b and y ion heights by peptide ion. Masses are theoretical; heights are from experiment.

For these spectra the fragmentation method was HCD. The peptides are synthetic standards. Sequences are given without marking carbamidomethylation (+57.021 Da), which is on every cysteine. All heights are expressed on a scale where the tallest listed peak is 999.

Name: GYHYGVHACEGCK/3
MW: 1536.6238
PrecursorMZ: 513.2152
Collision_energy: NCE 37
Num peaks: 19
147.113 690 y1+
221.092 217 b2+
307.143 351 y2+
358.151 832 b3+
364.165 554 y3+
407.685 295 b7++
431.171 701 y7++
493.208 333 y4+
509.216 275 y9++
523.219 161 b9++
578.236 139 b5+
590.747 666 y10++
653.238 606 y5+
659.277 247 y11++
677.304 407 b6+
724.275 999 y6+
861.334 374 y7+
1017.424 195 y9+
1180.487 107 y10+

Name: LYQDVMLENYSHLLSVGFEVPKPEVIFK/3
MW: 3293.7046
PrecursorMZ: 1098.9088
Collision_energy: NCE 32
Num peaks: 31
147.113 183 y1+
277.155 386 b2+
294.181 387 y2+
405.213 234 b3+
407.265 112 y3+
479.292 58 y8++
506.334 79 y4+
520.240 515 b4+
593.348 40 y10++
619.309 271 b5+
695.392 71 y12++
732.429 581 y6+
750.349 160 b6+
860.524 59 y7+
863.433 52 b7+
953.474 53 b16++
957.577 999 y8+
970.056 60 y17++
1013.572 65 y18++
1056.645 129 y9+
1152.125 75 y20++
1185.688 83 y10+
1216.647 97 y21++
1273.189 68 y22++
1330.675 84 b23++
1332.756 128 y11+
1338.709 124 y23++
1389.778 314 y12+
1445.757 136 y25++
1575.878 154 y14+
1719.841 65 b14+

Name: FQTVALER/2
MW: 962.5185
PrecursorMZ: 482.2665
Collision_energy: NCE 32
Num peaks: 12
175.119 108 y1+
244.645 1 y4++
276.134 240 b2+
294.179 7 y5++
304.162 43 y2+
377.182 40 b3+
408.732 3 y7++
417.246 84 y3+
488.283 291 y4+
587.351 232 y5+
688.399 999 y6+
816.457 61 y7+

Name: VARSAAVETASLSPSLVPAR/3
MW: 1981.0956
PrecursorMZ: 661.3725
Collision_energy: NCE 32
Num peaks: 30
171.113 30 b2+
172.108 6 y3++
175.119 70 y1+
327.214 10 b3+
328.198 19 b7++
343.209 268 y3+
370.227 254 y7++
392.719 65 b8++
413.743 55 y8++
414.246 32 b4+
442.277 124 y4+
443.243 125 b9++
478.762 37 b10++
485.283 24 b5+
522.278 56 b11++
555.361 93 y5+
556.320 129 b6+
622.336 49 b13++
642.393 178 y6+
655.389 223 b7+
739.446 999 y7+
784.431 258 b8+
826.478 551 y8+
885.479 66 b9+
939.562 95 y9+
956.516 105 b10+
1043.548 135 b11+
1097.631 25 y11+
1156.632 55 b12+
1243.664 84 b13+

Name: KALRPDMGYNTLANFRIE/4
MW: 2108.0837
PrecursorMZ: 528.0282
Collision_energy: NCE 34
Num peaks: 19
148.060 994 y1+
200.139 39 b2+
261.145 132 y2+
416.545 67 b11+++
417.246 127 y3+
435.237 122 b8++
469.325 42 b4+
482.267 26 y8++
516.768 335 b9++
564.314 273 y4+
573.790 616 b10++
624.314 558 b11++
678.357 588 y5+
749.394 999 y6+
773.396 32 b14++
812.445 58 b7+
862.478 65 y7+
869.466 68 b8+
1032.530 44 b9+

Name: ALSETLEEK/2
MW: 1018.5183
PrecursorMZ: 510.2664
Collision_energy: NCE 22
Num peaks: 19
147.113 24 y1+
185.128 887 b2+
272.160 91 b3+
276.155 63 y2+
310.169 1 y5++
374.690 1 y6++
401.203 22 b4+
405.198 43 y3+
418.206 158 y7++
474.748 114 y8++
502.251 16 b5+
518.282 42 y4+
615.335 7 b6+
619.330 111 y5+
744.377 6 b7+
748.372 85 y6+
835.404 999 y7+
873.420 4 b8+
948.488 15 y8+

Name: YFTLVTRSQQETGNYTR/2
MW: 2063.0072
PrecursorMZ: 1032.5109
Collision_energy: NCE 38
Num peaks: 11
175.119 759 y1+
276.167 159 y2+
311.139 999 b2+
412.187 911 b3+
439.230 106 y3+
610.294 242 y5+
711.342 438 y6+
840.385 155 y7+
881.488 93 b7+
1183.534 504 y10+
1353.680 175 b11+